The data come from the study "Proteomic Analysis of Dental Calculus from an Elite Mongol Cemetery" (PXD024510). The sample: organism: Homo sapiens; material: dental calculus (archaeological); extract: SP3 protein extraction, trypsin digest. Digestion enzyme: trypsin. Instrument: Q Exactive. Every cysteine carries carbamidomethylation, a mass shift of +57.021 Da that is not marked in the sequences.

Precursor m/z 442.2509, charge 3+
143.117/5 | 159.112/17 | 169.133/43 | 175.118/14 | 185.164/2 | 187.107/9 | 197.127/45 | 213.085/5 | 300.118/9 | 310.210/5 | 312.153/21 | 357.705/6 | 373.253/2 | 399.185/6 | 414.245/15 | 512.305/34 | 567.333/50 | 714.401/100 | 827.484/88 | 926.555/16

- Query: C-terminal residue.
  R = arginine.

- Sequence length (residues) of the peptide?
  12 residues long.

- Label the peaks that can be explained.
  175.118 → y1 +R
373.253 → y3 +VV
567.333 → y5 +GH
714.401 → y6 +F
357.705 → y6++
827.484 → y7 +I
414.245 → y7++
926.555 → y8 +V
512.305 → y9++ +P
187.107 → b2 +VS
399.185 → b4 +DP
159.112 → a2
169.133 → int PV-CO
197.127 → int PV
213.085 → int DP
300.118 → int SDP
310.210 → int PVI
312.153 → int DPV

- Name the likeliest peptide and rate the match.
  1. VSDPVIFGHVVR (prob. 99%)

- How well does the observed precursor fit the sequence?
  Against the calculated m/z of 442.2506, the error is +0.7 ppm.

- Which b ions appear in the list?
  b2 and b4.

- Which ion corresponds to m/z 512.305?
  m/z 512.305 is assigned as y9++, that is, the last 9 residues (PVIFGHVVR), charge 2+.

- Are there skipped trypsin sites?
  No site was missed.